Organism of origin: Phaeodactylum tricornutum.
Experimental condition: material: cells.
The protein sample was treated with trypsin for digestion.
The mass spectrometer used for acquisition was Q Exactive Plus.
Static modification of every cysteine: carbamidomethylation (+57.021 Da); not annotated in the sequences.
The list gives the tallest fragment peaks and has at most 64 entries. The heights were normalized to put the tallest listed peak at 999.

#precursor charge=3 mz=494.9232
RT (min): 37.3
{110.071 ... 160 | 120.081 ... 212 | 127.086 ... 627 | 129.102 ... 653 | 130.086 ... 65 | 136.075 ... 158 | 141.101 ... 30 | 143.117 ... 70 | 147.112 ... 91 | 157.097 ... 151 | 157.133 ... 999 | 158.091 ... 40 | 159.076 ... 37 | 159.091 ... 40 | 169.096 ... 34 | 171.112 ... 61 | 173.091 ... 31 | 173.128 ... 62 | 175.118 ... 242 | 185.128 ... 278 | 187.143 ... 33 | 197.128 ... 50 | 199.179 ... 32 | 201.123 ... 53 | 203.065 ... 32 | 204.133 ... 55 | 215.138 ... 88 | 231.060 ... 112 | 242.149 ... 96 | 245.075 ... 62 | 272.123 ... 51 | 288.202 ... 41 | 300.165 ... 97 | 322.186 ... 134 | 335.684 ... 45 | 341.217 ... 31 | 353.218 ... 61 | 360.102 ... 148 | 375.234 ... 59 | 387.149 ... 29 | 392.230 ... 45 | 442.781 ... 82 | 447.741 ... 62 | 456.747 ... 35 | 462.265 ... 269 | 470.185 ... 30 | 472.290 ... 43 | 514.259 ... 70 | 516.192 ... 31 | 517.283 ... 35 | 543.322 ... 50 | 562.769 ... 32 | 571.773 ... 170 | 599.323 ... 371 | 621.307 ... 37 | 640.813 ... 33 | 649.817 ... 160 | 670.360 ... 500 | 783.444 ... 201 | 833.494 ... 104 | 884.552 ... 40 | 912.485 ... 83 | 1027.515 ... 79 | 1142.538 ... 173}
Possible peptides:
1) ALGVDDELAHSSLR 99%
PTMs: none
Theoretical neutral mass: 1481.7474 Da
Cleavages seen: 12 of 13
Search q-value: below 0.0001
Protein match: cysteine desulfurase (PTTT1_LOCUS46423, A0A8J9X822)
Location: 333-346
Residues whose order the peaks leave open: A1-L2
Ions assigned:
{110.071 ... 160 [immonium H] | 120.081 ... 212 [n/a] | 127.086 ... 627 [n/a] | 129.102 ... 653 [int(GV-CO)] | 130.086 ... 65 [n/a] | 136.075 ... 158 [n/a] | 141.101 ... 30 [n/a] | 143.117 ... 70 [int(LG-CO)] | 147.112 ... 91 [n/a] | 157.097 ... 151 [int(GV)] | 157.133 ... 999 [a2] | 158.091 ... 40 [y1-NH3] | 159.076 ... 37 [n/a] | 159.091 ... 40 [n/a] | 169.096 ... 34 [n/a] | 171.112 ... 61 [int(LG)] | 173.091 ... 31 [n/a] | 173.128 ... 62 [int(SL-CO)] | 175.118 ... 242 [y1] | 185.128 ... 278 [b2] | 187.143 ... 33 [n/a] | 197.128 ... 50 [n/a] | 199.179 ... 32 [n/a] | 201.123 ... 53 [int(SL)] | 203.065 ... 32 [int(DD-CO)] | 204.133 ... 55 [n/a] | 215.138 ... 88 [n/a] | 231.060 ... 112 [int(DD)] | 242.149 ... 96 [b3] | 245.075 ... 62 [int(DE)] | 272.123 ... 51 [int(GVD)] | 288.202 ... 41 [y2] | 300.165 ... 97 [y5++] | 322.186 ... 134 [int(LAH)] | 335.684 ... 45 [y6++] | 341.217 ... 31 [b4] | 353.218 ... 61 [n/a] | 360.102 ... 148 [int(DDE)] | 375.234 ... 59 [y3] | 387.149 ... 29 [int(GVDD)] | 392.230 ... 45 [y7++] | 442.781 ... 82 [n/a] | 447.741 ... 62 [y8-H2O++] | 456.747 ... 35 [y8++] | 462.265 ... 269 [y4] | 470.185 ... 30 [n/a] | 472.290 ... 43 [n/a] | 514.259 ... 70 [y9++] | 516.192 ... 31 [n/a] | 517.283 ... 35 [n/a] | 543.322 ... 50 [n/a] | 562.769 ... 32 [y10-H2O++] | 571.773 ... 170 [y10++] | 599.323 ... 371 [y5] | 621.307 ... 37 [y11++] | 640.813 ... 33 [y12-H2O++] | 649.817 ... 160 [y12++] | 670.360 ... 500 [y6] | 783.444 ... 201 [y7] | 833.494 ... 104 [n/a] | 884.552 ... 40 [n/a] | 912.485 ... 83 [y8] | 1027.515 ... 79 [y9] | 1142.538 ... 173 [y10]}